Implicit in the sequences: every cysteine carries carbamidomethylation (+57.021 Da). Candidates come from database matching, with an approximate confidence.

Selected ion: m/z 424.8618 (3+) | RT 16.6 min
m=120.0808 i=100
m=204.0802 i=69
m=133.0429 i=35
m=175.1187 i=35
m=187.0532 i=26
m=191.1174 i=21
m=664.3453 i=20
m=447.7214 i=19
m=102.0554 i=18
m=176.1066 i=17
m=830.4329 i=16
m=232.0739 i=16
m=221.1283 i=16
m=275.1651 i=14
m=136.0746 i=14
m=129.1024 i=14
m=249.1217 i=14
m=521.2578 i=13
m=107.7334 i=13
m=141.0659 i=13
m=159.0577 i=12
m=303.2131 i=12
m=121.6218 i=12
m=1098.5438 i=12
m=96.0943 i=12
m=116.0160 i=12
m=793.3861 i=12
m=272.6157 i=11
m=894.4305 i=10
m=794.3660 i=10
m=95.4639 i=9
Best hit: CAFTEDVM(ox)KR, 99%
Modified residues: oxidation on M8; Molecular formula: C52H85N15O18S2; Calculated monoisotopic mass: 1271.5638 Da; Error: -0.2 ppm; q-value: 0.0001; Protein: Transketolase (ASPBRDRAFT_194499, A0A1L9UPI5); Protein positions: 198-207; Precursor neutral mass: 1271.564 Da
Peak labels:
120.0808 F immonium
204.0802 a2
133.0429 a1
175.1187 y1
664.3453 y5
447.7214 y7^2
102.0554 E immonium
830.4329 y7-CH4SO
232.0739 b2
221.1283 internal-FT-CO
275.1651 y4^2
249.1217 internal-FT
521.2578 y8^2
303.2131 y2
793.3861 y6
894.4305 y7

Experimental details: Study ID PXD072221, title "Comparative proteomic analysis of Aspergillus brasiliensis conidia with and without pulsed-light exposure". Source organism: Aspergillus brasiliensis CBS 101740. Experimental condition: strain: CBS 101740; material: conidia; treatment: pulsed light; dose: 1.24 J/cm2. Digested with trypsin. Spectrometer: Q Exactive HF.